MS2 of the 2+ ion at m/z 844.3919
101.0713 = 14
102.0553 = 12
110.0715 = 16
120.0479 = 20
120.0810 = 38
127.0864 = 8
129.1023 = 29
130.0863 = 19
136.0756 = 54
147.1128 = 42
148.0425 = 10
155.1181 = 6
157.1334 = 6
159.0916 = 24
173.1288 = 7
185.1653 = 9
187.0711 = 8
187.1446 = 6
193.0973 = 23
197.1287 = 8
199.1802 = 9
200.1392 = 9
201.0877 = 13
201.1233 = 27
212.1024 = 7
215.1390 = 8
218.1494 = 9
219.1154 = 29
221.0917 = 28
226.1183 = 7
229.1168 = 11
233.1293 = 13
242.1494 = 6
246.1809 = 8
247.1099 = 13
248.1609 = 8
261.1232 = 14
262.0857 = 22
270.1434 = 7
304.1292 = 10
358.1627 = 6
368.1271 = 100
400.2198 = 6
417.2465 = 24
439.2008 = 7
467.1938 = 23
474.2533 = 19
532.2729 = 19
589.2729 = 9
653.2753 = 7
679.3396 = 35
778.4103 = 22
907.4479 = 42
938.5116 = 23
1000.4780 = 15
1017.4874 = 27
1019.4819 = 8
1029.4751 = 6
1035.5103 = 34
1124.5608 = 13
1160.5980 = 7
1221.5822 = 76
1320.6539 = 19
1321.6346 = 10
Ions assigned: imm(Q) at 101.0713; imm(E) at 102.0553; imm(F) at 120.0810; y_1-H2O at 129.1023; y_1-NH3 at 130.0863; imm(Y) at 136.0756; y_1 at 147.1128; imm(W) at 159.0916; a_2 at 193.0973; int(EV-CO) at 201.1233; int(M(+15.99)V-CO) at 219.1154; b_2 at 221.0917; int(EV) at 229.1168; y_2 at 246.1809; int(M(+15.99)V) at 247.1099; b_3-CH4SO at 304.1292; b_3 at 368.1271; y_4-NH3 at 400.2198; y_4 at 417.2465; a_4 at 439.2008; b_4 at 467.1938; y_5 at 532.2729; b_5-CH4SO at 589.2729; b_5 at 653.2753; y_6 at 679.3396; y_7 at 778.4103; y_8 at 907.4479; y_9-H2O at 1017.4874; y_9 at 1035.5103; y_10 at 1221.5822; y_11 at 1320.6539
Suggested sequence: GYM(+15.99)VWQEVFDNGVK
Assignment confidence: near certain
Alternatives: -
Modifications: oxidation on M3
Chemical formula: C77H110N18O23S
Precursor mass error: -1.2 ppm
Matched intensity: 71%
Cleavages seen: 11 of 13
Organism: Danio rerio

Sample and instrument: The sample under study is from Danio rerio. 25 larval heads lysed in LYSE buffer with beads and sonication; iST kit (PreOmics) digestion; C18 nano-LC (Ultimate 3000 RSLCnano) on Q Exactive, HCD; MaxQuant label-free quantification. Recorded for this sample: material: larval heads. Digestion: trypsin. Mass spectrometer used: Q Exactive. Fragment m/z values are singly charged equivalents where a charge could be assigned, and as recorded otherwise.